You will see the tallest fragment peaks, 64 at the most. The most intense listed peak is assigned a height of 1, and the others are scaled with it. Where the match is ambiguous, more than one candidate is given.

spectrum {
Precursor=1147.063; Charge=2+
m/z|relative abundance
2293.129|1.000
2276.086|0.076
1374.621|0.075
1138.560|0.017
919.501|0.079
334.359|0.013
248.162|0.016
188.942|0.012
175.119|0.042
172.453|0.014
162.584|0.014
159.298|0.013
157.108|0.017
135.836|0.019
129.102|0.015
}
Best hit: RNAMGASNAMIAADMALAGITSR (60%)
Peak labels:
y1-H2O 157.108
y1 175.119
y9 919.501
parent-NH3++ 1138.560
b14 1374.621
parent 2293.129

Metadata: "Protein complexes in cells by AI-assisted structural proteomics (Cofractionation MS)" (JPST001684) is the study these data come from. Taxonomy: Bacillus subtilis subsp. subtilis str. 168. Experimental condition: strain: 168. The protein sample was treated with trypsin for digestion. The experiment used Q Exactive as its mass spectrometer.